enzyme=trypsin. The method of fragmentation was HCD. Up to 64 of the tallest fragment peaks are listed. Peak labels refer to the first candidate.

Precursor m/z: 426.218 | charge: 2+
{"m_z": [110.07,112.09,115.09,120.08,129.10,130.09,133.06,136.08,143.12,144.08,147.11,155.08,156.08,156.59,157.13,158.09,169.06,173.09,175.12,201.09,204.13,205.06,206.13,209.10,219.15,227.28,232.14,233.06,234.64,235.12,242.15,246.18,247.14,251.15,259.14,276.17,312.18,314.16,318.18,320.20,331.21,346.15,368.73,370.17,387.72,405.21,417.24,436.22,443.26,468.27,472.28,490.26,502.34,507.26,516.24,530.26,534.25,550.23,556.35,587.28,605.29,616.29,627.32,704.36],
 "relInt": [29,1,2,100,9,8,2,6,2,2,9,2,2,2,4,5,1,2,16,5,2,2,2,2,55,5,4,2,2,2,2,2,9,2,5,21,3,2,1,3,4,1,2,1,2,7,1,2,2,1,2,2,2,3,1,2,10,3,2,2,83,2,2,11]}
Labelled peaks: 175.12 -> y1 +R, 276.17 -> y2 +T, 405.21 -> y3 +E, 534.25 -> y4 +E, 605.29 -> y5 +A, 704.36 -> y6 +V, 247.14 -> b2 +FV, 318.18 -> b3 +A, 158.09 -> y1-NH3, 259.14 -> y2-NH3, 516.24 -> y4-H2O, 587.28 -> y5-H2O, 219.15 -> a2, 173.09 -> int. AE-CO, 201.09 -> int. AE, 112.09 -> imm R-NH3, 120.08 -> imm F
Best match: FVAEETR 99%
Formula: C37H58N10O13; Explained intensity: 69%; Cleavages seen: 6 of 6; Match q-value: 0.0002